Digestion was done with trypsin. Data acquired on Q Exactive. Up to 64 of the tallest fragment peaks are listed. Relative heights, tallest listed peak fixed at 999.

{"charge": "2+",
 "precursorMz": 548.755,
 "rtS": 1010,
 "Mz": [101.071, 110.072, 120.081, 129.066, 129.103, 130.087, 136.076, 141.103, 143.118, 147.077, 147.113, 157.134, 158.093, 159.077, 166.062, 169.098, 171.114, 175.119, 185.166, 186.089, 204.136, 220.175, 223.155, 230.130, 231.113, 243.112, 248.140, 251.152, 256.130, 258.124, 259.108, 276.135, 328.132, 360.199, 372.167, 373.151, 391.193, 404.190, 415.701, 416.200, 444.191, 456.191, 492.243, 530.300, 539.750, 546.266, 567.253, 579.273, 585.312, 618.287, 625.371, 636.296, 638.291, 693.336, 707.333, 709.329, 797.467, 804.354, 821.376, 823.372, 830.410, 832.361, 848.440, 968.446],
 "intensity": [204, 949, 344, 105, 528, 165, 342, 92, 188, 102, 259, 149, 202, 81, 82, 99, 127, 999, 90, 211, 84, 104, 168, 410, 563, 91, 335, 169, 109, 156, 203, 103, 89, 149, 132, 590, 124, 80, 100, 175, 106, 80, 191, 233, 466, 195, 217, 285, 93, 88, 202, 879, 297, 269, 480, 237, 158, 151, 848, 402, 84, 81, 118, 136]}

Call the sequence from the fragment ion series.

The precursor has m/z 548.755 and charge 2+, which gives a neutral mass of 1095.495 Da.

The y-ion series, read from the C-terminus, with a start of 19.018 (water plus a proton):
y1 175.119: +156.101 = R
y3 391.193: +216.074 = a gap consistent with D + T, or E + S
y4 492.243: +101.050 = T
y5 579.273: +87.030 = S
y6 636.296: +57.023 = G
y7 707.333: +71.037 = A
y8 821.376: +114.043 = N
y9 968.446: +147.070 = F
Between the last y ion and the whole peptide (MH+): 128.06 = Q

Partial sequence: QFNAGST[gap 216.074]R.

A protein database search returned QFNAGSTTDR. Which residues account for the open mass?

216.074: TD, 216.075 by calculation
Peptide mass: 1095.495 Da (calculated).

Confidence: confident
Ion assignments: 101.071 = a1, 120.081 = immonium F, 129.066 = internal AG, 158.093 = y1-NH3, 175.119 = y1, 186.089 = internal NA, 248.140 = a2, 258.124 = b2-H2O, 259.108 = b2-NH3, 276.135 = b2, 372.167 = b3-H2O, 373.151 = b3-NH3, 391.193 = y3, 444.191 = b4-NH3, 492.243 = y4, 539.750 = p-H2O++, 579.273 = y5, 618.287 = y6-H2O, 636.296 = y6, 707.333 = y7, 804.354 = y8-NH3, 821.376 = y8, 968.446 = y9